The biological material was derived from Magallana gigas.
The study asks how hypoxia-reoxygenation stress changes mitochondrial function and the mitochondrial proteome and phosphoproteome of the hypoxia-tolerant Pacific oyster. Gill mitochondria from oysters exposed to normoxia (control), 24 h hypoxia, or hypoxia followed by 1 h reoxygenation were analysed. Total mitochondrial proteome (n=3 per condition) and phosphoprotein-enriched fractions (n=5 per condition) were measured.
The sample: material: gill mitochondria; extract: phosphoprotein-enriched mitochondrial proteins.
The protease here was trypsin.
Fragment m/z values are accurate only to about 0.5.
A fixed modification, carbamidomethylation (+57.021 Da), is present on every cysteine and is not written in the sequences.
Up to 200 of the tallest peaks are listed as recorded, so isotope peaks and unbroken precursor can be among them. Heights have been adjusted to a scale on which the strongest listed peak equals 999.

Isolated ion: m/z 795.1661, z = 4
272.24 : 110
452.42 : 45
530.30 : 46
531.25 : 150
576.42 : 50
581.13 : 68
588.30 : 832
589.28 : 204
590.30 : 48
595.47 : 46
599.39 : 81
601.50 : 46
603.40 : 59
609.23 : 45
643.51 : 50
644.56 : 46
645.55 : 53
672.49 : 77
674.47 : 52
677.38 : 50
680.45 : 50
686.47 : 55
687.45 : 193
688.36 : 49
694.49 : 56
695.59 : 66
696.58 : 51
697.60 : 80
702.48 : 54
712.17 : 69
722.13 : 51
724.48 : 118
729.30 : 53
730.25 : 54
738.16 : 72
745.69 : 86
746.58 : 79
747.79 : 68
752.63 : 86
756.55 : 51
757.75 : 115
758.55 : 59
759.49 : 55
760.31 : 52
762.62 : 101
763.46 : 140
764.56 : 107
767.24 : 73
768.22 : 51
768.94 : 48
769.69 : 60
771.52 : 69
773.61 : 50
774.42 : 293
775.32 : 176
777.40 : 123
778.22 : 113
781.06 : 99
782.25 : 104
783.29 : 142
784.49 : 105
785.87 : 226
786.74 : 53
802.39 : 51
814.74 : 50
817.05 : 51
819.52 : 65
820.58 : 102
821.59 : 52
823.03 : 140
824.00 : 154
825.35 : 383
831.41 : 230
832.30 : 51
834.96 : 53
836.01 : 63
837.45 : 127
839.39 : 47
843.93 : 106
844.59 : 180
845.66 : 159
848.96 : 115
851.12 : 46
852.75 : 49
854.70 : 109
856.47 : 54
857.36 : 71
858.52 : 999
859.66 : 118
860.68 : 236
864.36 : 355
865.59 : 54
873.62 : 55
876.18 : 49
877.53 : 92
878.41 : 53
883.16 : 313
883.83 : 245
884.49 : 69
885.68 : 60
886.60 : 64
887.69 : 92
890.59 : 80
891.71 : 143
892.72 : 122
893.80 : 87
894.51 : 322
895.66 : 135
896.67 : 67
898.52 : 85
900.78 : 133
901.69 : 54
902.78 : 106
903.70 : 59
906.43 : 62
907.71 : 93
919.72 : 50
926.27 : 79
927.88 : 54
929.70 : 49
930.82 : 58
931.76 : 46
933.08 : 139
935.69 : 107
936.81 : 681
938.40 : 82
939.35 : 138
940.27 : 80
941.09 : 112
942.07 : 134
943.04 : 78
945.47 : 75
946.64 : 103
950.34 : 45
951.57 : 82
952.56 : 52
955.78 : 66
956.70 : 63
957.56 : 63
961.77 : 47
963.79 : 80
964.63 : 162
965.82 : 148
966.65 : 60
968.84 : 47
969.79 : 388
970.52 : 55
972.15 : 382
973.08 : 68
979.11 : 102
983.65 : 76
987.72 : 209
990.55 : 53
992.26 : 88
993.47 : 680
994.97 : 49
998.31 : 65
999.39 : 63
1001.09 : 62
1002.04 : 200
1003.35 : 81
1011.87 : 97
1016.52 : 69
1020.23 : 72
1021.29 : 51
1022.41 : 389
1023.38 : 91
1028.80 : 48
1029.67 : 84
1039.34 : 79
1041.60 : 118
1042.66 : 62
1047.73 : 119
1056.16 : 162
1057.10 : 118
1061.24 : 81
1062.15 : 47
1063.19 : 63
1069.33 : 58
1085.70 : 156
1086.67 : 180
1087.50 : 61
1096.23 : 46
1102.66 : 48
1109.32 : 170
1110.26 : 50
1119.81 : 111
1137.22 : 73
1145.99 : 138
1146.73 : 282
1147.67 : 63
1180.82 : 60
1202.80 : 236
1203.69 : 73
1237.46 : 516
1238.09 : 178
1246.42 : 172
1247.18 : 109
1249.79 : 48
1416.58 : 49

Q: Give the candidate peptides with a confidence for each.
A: LSAVDILGHPWVTAETVKDEELSVGENIR
Confidence: firm, 99%

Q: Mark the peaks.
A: 531.25 (y4), 588.30 (y5), 687.45 (y6), 774.42 (y7), 887.69 (y8), 1016.52 (y9), 936.81 (y25^3+), 969.79 (y26^3+), 993.47 (y27^3+), 1022.41 (y28^3+), 272.24 (b3), 599.39 (b6), 906.43 (b9), 1202.80 (b22^2+), 1246.42 (b23^2+), 864.36 (b24^3+), 883.16 (b25^3+), 589.28 (y5 M+1), 688.36 (y6 M+1), 775.32 (y7 M+1)

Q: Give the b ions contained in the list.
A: b3, b6, b9, b22, b23, b24 and b25.

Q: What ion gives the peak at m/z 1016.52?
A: The peak at m/z 1016.52 comes from y9, that is, the last 9 residues (ELSVGENIR), charge 1+.

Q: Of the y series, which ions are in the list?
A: y4, y5, y6, y7, y8, y9, y25, y26, y27 and y28.